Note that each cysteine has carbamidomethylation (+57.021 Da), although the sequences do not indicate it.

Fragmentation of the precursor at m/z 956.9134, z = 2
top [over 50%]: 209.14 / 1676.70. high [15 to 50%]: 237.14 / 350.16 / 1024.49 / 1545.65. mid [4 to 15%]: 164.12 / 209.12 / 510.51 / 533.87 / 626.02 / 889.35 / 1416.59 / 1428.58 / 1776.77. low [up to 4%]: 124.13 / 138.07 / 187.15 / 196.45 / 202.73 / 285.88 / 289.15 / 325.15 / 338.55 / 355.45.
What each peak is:
1024.49: y8
1416.59: y11 +YND
1545.65: y12 +E
1676.70: y13 +M
237.14: b2 +HV
889.35: b7
350.16: b3-H2O
209.14: a2
Best candidate: HVMEYNDLRDDFEMV
Probability correct: 90%
Mods: none
Chemical formula: C82H121N21O28S2
Share of listed intensity explained: 79%
Cleavages seen: 4 of 14
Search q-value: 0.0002
Species: Trichoplusia ni
Observed mass: 1911.812 Da
Residues the ladder does not order: H1-V2, Y5-D7, L8-V15

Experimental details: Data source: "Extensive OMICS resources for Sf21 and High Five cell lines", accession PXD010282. Species in the dataset: Spodoptera frugiperda and Trichoplusia ni. The sample: strain: High Five; material: cells; extract: tryptic peptides, high pH reversed-phase prefractionated; method: MaxQuant Andromeda peak list, HCD FTMS. The enzyme used for digestion was trypsin. Where isotope peaks gave a fragment's charge, it was converted to its singly charged m/z.